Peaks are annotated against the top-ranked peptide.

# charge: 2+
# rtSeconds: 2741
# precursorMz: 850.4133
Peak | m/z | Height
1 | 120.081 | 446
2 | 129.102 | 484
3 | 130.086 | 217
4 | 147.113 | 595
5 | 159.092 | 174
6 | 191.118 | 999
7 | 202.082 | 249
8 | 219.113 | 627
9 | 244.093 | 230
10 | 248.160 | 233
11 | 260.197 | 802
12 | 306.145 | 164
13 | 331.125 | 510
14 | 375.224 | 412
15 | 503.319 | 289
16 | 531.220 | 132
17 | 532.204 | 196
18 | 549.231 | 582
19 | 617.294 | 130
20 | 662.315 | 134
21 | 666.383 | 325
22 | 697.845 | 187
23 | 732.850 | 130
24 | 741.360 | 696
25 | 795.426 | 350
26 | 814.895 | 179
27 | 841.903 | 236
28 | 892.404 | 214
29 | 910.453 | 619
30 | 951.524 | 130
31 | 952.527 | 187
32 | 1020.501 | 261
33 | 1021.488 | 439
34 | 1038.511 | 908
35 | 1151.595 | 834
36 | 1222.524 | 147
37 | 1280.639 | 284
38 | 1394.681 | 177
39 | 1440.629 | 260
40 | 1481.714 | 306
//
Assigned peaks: y1 at 147.113, y2 at 260.197, y3 at 375.224, y4 at 503.319, y5 at 666.383, y6 at 795.426, y7 at 910.453, y8 at 1038.511, y9 at 1151.595, y10 at 1280.639, y11 at 1394.681, y11(2+) at 697.845, y12 at 1481.714, y12(2+) at 741.360, y13(2+) at 814.895, b2 at 219.113, b3 at 306.145, b5 at 549.231, b6 at 662.315, b12 at 1440.629, y1-18 at 129.102, y1-17 at 130.086, y8-18 at 1020.501, y8-17 at 1021.488, y12-17(2+) at 732.850, b5-18 at 531.220, b5-17 at 532.204, a2 at 191.118, prec-17(2+) at 841.903, internal SN at 202.082, internal NE at 244.093, internal SNE at 331.125, F immonium at 120.081
Best match: AFSNEIQDEYKDLK (confident, 99%)
Elemental formula: C75H114N18O27 | Monoisotopic mass: 1698.8101 Da | Error: +1.2 ppm | Share of listed intensity explained: 92% | Backbone bonds with an ion: 13 of 13 | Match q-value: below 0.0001 | Protein match: DNA-directed RNA polymerase subunit beta (rpoB, A0AA86AJL6) | Species: Sulfurospirillum multivorans

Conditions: Species listed for the study: Sulfurospirillum multivorans and Sulfurospirillum cavolei NBRC 109482. Recorded for this sample: material: cells; extract: crude extract, short SDS gel cleanup. Proteolysis was carried out with trypsin. MS instrument: Orbitrap Fusion | fragmentation: HCD.